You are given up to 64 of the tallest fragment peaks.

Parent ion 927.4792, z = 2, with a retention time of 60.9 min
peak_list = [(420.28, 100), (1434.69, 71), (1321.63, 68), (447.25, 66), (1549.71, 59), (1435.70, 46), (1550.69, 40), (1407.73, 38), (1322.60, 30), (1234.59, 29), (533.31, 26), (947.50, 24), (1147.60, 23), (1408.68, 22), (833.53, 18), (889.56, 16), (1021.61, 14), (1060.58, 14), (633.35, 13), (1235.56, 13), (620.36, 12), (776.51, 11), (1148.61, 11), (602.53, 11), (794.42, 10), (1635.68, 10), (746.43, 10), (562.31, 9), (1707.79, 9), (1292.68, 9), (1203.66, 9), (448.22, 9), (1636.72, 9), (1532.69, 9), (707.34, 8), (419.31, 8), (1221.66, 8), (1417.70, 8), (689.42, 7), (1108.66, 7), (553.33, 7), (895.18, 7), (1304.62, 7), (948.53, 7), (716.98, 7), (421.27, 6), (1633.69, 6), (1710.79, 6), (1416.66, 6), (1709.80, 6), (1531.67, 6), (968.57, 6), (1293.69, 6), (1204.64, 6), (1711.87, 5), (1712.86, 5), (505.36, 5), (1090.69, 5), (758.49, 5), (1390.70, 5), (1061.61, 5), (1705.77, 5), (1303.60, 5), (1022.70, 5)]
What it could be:
* [+304.2054]-DISSSLNSLADSNAR (prob. 99%)
Formula: C68[13C]7H128N23[15N]O30
Error: +0.3 ppm
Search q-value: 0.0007
Protein match: Metastasis-associated gene family, member 2 (Mta2, B2GV01)
Neutral mass: 1852.944 Da
Interpreted peaks:
* 420.28 = b1
* 421.27 = b1 M+1
* 447.25 = y4
* 448.22 = y4 M+1
* 505.36 = a2
* 533.31 = b2
* 562.31 = y5
* 620.36 = b3
* 633.35 = y6
* 689.42 = b4-H2O
* 707.34 = b4
* 746.43 = y7
* 776.51 = b5-H2O
* 794.42 = b5
* 833.53 = y8
* 889.56 = b6-H2O
* 947.50 = y9
* 948.53 = y9 M+1
* 1021.61 = b7
* 1022.70 = b7 M+1
* 1060.58 = y10
* 1061.61 = y10 M+1
* 1090.69 = b8-H2O
* 1108.66 = b8
* 1147.60 = y11
* 1148.61 = y11 M+1
* 1203.66 = b9-H2O
* 1221.66 = b9
* 1234.59 = y12
* 1235.56 = y12 M+1
* 1292.68 = b10
* 1293.69 = b10 M+1
* 1303.60 = y13-H2O
* 1304.62 = y13-NH3
* 1321.63 = y13
* 1322.60 = y13 M+1
* 1390.70 = b11-NH3
* 1407.73 = b11
* 1408.68 = b11 M+1
* 1416.66 = y14-H2O
* 1417.70 = y14-NH3
* 1434.69 = y14
* 1435.70 = y14 M+1

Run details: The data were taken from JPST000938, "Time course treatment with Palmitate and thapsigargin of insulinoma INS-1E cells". The sample was taken from Rattus rattus. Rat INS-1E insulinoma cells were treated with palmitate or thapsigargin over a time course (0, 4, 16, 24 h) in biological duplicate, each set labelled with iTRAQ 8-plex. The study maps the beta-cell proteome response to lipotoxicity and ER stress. Sample conditions: material: INS-1E insulinoma cells; strain: INS-1E. Cleavage enzyme: trypsin. The peptide ions were fragmented by CID; the mass spectrometer was LTQ Orbitrap Velos. Expect fragment mass errors of up to 0.5 m/z.